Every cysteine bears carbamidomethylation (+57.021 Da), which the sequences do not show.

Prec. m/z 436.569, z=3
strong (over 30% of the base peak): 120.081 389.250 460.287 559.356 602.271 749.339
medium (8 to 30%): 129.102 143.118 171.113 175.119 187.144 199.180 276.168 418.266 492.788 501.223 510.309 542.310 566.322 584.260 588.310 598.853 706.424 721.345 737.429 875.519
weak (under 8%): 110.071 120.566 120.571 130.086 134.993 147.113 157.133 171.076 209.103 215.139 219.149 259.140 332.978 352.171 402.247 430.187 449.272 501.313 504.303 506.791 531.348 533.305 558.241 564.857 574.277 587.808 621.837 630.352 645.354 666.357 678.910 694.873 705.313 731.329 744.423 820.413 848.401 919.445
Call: [+42.0106]-RCAATFVALTR [70%]
Precursor neutral mass: 1306.685 Da
Explained peaks:
  175.119 y1
  276.168 y2
  389.250 y3
  460.287 y4
  559.356 y5
  706.424 y6
  430.187 b3
  501.223 b4
  602.271 b5
  749.339 b6
  848.401 b7
  919.445 b8
  259.140 y2-NH3
  584.260 b5-H2O
  731.329 b6-H2O
  574.277 a5
  721.345 a6
  820.413 a7
  143.118 int VA-CO
  171.113 int VA
  187.144 int LT-CO
  215.139 int LT
  120.081 imm F

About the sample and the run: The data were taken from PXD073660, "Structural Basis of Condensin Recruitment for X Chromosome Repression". Sampled organism(s): Caenorhabditis elegans. The sample: treatment: BS3 cross-linking; dose: 0.5 mM BS3; extract: in-gel trypsin digest of cross-linked bands. Peptides were produced with trypsin as the protease. MS used: Orbitrap Ascend.